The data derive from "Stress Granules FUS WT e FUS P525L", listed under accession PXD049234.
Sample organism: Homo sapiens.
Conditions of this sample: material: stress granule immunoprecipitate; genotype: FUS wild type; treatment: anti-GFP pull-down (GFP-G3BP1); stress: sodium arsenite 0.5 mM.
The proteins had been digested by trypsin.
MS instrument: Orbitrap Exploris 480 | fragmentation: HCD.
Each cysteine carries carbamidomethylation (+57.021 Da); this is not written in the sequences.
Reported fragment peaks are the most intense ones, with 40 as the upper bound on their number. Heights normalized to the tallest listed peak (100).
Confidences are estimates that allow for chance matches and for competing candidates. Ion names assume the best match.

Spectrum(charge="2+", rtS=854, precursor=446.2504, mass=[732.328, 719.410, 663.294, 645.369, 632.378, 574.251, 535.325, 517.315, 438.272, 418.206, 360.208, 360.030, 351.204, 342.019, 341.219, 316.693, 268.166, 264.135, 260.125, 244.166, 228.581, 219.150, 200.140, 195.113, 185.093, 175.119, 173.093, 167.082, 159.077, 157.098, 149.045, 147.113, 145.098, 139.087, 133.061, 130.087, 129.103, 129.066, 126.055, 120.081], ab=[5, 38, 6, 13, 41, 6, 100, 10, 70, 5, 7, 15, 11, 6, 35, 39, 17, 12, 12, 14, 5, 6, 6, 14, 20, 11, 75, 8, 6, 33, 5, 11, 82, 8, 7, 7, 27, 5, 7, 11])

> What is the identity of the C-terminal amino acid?
Lysine, written K.

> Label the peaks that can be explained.
147.113 y1 +K, 244.166 y2 +P, 341.219 y3 +P, 438.272 y4 +P, 535.325 y5 +P, 268.166 y5++, 632.378 y6 +P, 316.693 y6++, 719.410 y7 +S, 360.208 y7++, 173.093 b2 +TA, 260.125 b3 +S, 129.103 y1-H2O, 130.087 y1-NH3, 351.204 y7-H2O++, 145.098 a2, 157.098 internal-SP-CO, 159.077 internal-AS, 167.082 internal-SP-H2O, 185.093 internal-SP, 195.113 internal-PP

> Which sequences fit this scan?
1) TASPPPPPK (confidence 0.99)

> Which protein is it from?
Serine/arginine repetitive matrix protein 1 (SRRM1, Q8IYB3), residues 614 to 622.

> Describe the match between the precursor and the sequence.
+0.1 ppm, based on a calculated m/z of 446.2504.

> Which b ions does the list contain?
b2 and b3.